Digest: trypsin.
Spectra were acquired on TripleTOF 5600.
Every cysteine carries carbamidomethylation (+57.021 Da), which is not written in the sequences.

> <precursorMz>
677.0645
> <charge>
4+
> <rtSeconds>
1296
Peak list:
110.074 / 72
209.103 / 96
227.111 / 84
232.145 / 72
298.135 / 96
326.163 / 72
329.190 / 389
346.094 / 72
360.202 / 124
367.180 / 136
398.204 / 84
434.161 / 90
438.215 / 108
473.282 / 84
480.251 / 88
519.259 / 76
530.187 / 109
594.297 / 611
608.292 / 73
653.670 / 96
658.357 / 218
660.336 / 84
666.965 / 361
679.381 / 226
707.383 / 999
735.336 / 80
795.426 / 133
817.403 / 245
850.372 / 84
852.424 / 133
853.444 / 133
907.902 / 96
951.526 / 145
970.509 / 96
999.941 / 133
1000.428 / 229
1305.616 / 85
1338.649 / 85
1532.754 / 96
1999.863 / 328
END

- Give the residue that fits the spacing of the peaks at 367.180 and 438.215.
  The match is alanine (A): gap 71.035, residue mass 71.037.

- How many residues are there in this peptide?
  A total of 28 residues.

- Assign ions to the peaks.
  232.145 y2 +GR, 360.202 y4 +GA, 473.282 y5 +L, 658.357 y7 +NA, 795.426 y8 +H, 951.526 y10 +VG, 1338.649 y14, 735.336 y15 2+ +M, 850.372 y17 2+ +DD, 907.902 y18 2+ +D, 999.941 y20 2+ +PS, 666.965 y20 3+, 209.103 b2 +AH, 367.180 b4 +GT, 438.215 b5 +A, 594.297 b7 +VG, 707.383 b8 +L, 519.259 b6-H2O, 110.074 imm(H)

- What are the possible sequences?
  AHGTAVGLPSDDDMGNSEVGHNALGAGR, confident

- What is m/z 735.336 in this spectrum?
  That's y15 2+ at m/z 735.336, in other words the last 15 residues (MGNSEVGHNALGAGR), charge 2+.